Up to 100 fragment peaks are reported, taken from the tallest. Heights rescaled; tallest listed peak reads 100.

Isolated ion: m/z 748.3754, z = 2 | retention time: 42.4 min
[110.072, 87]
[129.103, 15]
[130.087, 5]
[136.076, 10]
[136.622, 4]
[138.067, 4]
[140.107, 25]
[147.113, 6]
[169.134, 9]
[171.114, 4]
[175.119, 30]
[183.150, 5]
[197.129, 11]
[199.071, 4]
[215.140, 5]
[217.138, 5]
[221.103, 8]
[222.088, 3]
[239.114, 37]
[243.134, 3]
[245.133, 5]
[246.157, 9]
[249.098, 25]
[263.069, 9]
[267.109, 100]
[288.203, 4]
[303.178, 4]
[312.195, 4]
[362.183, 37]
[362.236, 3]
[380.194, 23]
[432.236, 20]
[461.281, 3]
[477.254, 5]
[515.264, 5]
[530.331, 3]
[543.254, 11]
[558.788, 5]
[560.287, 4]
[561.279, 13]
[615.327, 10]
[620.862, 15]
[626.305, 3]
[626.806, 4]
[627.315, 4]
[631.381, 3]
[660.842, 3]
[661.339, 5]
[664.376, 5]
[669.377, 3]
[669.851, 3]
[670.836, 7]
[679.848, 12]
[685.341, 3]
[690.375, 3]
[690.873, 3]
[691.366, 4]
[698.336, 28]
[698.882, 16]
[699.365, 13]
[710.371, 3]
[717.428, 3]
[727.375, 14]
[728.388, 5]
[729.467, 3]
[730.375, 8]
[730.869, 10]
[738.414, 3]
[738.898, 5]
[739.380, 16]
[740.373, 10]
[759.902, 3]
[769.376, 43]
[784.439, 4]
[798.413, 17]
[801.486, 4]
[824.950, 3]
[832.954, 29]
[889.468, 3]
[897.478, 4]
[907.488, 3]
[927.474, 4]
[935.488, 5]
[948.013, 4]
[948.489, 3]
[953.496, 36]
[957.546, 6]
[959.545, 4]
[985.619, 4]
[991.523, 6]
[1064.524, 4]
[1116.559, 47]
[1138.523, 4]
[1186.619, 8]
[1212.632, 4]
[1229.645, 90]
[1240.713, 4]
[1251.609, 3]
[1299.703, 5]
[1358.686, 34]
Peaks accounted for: 110.072 is Imm-H, 136.076 is Imm-Y, 175.119 is y1, 215.140 is int EL-CO, 239.114 is a2, 243.134 is int EL, 246.157 is y2, 249.098 is b2-H2O, 267.109 is b2, 362.183 is b3-H2O, 380.194 is b3, 432.236 is y3, 477.254 is y7²⁺, 515.264 is a4, 543.254 is b4, 558.788 is y8²⁺, 561.279 is y4, 615.327 is y9²⁺, 670.836 is y10-H2O²⁺, 679.848 is y10²⁺, 698.336 is y5, 727.375 is b5, 739.380 is prec-H2O²⁺, 769.376 is y6, 798.413 is b6, 953.496 is y7, 1064.524 is b8, 1116.559 is y8, 1229.645 is y9, 1358.686 is y10
Top hit: HELYK(+56.03)AHEWAR
Posterior probability: 90%
Mods: propionylation on K5; Elemental formula: C69H98N20O18; Calculated mass: 1494.7368 Da; Intensity explained: 66%; Protein match: Secernin-1 (SCRN1, Q12765); Neutral mass: 1494.736 Da; Order not shown by the fragments: none

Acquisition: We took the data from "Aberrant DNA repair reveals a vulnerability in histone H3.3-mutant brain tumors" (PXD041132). Sample source (organism): Homo sapiens. Sample details: strain: U2OS; material: cells (histone gel bands from total extract). The protein sample was treated with trypsin for digestion. The spectra come from Q Exactive HF, and fragmentation was by HCD.